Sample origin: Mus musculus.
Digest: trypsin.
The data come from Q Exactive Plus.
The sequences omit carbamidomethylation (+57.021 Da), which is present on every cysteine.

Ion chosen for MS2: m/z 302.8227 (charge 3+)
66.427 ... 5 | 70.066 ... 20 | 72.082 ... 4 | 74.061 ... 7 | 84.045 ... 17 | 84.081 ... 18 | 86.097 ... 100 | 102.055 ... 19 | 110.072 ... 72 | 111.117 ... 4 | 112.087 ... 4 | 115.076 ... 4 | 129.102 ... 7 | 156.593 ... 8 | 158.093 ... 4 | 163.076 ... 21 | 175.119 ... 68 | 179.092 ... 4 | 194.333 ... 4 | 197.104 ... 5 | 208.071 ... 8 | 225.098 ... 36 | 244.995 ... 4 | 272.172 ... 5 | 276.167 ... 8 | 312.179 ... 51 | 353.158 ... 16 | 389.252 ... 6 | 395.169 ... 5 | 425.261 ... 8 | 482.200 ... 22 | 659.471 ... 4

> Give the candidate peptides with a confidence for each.
* SHQELHR (confident)

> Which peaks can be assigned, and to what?
86.10 -> imm(L/I), 110.07 -> imm(H), 175.12 -> y1, 312.18 -> y2, 225.10 -> b2, 482.20 -> b4, 102.06 -> imm(E), 84.05 -> imm(E-18), 353.16 -> b3, 156.59 -> y2^2, 425.26 -> y3, 395.17 -> int. HQE, 197.10 -> a2, 112.09 -> imm(R-17), 158.09 -> y1-17

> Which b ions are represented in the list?
b2, b3 and b4.

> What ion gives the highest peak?
The ion observed at m/z 86.097 is imm(L/I). It represents the immonium ion of leucine or isoleucine.